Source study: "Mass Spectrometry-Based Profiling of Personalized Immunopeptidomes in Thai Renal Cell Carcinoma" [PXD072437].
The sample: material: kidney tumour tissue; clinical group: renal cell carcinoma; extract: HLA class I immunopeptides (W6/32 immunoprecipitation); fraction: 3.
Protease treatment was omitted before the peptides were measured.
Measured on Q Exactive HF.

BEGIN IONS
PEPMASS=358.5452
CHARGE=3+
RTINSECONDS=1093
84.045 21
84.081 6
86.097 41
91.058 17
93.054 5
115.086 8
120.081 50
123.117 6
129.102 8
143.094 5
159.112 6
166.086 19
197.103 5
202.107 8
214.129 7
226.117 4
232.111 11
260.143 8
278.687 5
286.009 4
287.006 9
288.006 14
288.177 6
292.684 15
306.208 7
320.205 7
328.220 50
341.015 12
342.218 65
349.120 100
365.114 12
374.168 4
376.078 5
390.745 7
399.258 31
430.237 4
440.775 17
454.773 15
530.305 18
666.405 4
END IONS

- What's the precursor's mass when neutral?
  The value is 1072.614 Da, the product of (m/z − 1.00728) and 3.

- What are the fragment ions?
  {"166.09": "y1 +F", "292.68": "b5++", "342.22": "b6++ +V", "390.75": "b7++ +P", "454.77": "b8++ +Q", "374.17": "y3-NH3", "666.41": "b6-NH3", "84.05": "imm. Q-NH3", "86.10": "imm. L/I", "120.08": "imm. F"}

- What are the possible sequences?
  RRLGTVPQF 0.98

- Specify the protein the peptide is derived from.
  Basement membrane-specific heparan sulfate proteoglycan core protein (HSPG2, P98160), residues 187 to 195.